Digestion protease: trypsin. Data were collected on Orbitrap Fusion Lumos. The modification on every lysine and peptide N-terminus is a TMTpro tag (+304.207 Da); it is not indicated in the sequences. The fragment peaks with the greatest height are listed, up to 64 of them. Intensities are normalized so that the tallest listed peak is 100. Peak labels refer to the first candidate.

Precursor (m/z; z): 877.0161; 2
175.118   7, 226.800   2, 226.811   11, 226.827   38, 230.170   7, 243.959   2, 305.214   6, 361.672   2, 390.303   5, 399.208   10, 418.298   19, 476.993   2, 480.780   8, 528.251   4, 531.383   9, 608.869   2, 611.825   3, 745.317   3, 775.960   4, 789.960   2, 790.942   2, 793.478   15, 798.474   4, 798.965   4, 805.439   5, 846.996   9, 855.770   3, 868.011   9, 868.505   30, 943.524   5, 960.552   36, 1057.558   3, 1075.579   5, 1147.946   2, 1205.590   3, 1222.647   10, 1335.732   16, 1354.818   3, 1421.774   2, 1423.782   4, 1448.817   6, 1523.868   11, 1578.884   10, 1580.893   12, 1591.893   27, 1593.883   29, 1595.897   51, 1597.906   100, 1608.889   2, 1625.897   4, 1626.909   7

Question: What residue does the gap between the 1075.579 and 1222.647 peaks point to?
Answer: With a residue mass of 147.068, phenylalanine (F) matches the gap of 147.068.

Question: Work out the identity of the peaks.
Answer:
  175.118 y1 +R
  399.208 y3 +SH
  528.251 y4 +E
  960.552 y5 +K
  480.780 y5^2
  1075.579 y6 +D
  1222.647 y7 +F
  611.825 y7^2
  1335.732 y8 +I
  418.298 b1 +L
  531.383 b2 +I
  793.478 b4 +FD
  1354.818 b6 +KE
  789.960 b8^2 +SH
  943.524 y5-NH3
  390.303 a1
  868.011 precursor-H2O^2
  868.505 precursor-NH3^2
  305.214 whole tag

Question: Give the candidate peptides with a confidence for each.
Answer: LIFDKESHR
Certainty: 0.99